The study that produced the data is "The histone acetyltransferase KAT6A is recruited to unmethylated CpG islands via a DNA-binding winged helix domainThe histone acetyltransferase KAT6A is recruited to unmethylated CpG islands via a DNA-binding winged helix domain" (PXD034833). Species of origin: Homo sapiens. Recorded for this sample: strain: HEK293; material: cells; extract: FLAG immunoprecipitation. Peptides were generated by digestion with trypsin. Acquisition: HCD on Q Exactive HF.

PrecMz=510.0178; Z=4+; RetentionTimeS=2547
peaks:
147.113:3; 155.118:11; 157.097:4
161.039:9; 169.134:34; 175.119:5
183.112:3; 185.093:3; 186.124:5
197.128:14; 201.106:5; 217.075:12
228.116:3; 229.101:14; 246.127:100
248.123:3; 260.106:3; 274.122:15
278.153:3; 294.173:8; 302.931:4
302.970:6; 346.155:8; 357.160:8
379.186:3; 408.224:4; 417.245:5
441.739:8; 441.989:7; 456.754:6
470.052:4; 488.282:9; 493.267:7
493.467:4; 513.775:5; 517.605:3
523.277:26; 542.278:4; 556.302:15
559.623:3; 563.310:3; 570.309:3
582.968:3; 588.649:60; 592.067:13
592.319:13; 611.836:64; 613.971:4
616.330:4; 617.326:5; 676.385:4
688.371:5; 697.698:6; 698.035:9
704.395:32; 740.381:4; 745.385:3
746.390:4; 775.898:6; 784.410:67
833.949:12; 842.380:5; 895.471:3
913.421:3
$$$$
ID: C[Carbamidomethyl]LPVC[Carbamidomethyl]GKPVNPVEQRQR (0.99)
PTMs: carbamidomethylation on C1 and carbamidomethylation on C5
Calculated monoisotopic mass: 2036.0408 Da
Bonds covered: 11 of 16
Measured neutral mass: 2036.042 Da
Stretches of unproven order: C1-L2, G6-K7, V12-E13, Q14-Q16
Annotation: 246.13: a2, 784.41: y13^2, 611.84: y10^2, 588.65: y15^3, 169.13: PV-CO internal, 704.40: y12^2, 523.28: y13^3, 274.12: b2, 556.30: y14^3, 197.13: PV internal, 833.95: y14^2, 441.74: y15^4, 357.16: PVC[Carbamidomethyl] internal, 346.16: C[Carbamidomethyl]GK internal, 294.17: y4^2, 441.99: y15^4 iso1, 775.90: y13-NH3^2, 456.75: y7^2, 186.12: GK internal, 513.78: y8^2, 175.12: y1, 542.28: PVC[Carbamidomethyl]GK internal, 408.22: y6^2, 570.31: y4-NH3, 895.47: y7-NH3, 260.11: VC[Carbamidomethyl] internal, 563.31: y9^2